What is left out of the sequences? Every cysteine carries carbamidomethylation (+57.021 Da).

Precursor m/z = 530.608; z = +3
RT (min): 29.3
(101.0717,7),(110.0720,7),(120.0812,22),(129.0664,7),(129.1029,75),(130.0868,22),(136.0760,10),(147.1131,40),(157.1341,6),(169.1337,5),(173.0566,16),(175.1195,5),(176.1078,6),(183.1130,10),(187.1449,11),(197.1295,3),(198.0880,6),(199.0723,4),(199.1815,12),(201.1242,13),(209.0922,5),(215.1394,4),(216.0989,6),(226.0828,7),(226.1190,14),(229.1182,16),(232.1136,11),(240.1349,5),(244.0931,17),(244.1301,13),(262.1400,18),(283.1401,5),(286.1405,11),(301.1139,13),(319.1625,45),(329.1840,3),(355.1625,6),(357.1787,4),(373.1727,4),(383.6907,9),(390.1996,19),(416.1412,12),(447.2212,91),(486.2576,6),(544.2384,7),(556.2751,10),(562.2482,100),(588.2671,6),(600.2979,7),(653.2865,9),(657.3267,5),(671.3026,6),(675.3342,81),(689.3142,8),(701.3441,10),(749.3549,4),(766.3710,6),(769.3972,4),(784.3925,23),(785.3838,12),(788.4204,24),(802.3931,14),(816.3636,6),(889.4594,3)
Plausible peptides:
1. IDKENTTIIDGAGDK (0.99)
Mods: none; Molecular formula: C66H112N18O27; Calculated mass: 1588.7944 Da; Explained intensity: 77%; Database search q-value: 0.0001; Precursor neutral mass: 1588.802 Da; Order taken from the database: I1-D2, K3-E4
Fragment assignments: 101.0717 is int. GA-CO, 129.0664 is int. GA, 129.1029 is y1-H2O, 130.0868 is y1-NH3, 147.1131 is y1, 173.0566 is int. DG, 187.1449 is int. TI-CO, 197.1295 is int. TI-H2O, 198.0880 is int. NT-H2O, 201.1242 is a2, 215.1394 is int. TI, 216.0989 is int. NT, 226.0828 is int. EN-H2O, 229.1182 is b2, 244.0931 is int. EN, 244.1301 is y2-H2O, 262.1400 is y2, 286.1405 is int. IDG, 301.1139 is int. DGAG, 319.1625 is y3, 357.1787 is int. IDGA, 373.1727 is y4-NH3, 390.1996 is y4, 447.2212 is y5, 486.2576 is b4, 544.2384 is y6-H2O, 562.2482 is y6, 600.2979 is b5, 657.3267 is y7-H2O, 675.3342 is y7, 701.3441 is b6, 784.3925 is b7-H2O, 788.4204 is y8, 802.3931 is b7, 889.4594 is y9

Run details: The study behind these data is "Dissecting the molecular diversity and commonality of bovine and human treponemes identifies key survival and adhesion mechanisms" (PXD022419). Experimental condition: organism: Treponema sp. T19; material: cell pellet. Digestion of the proteins employed trypsin. Spectra were acquired on Q Exactive.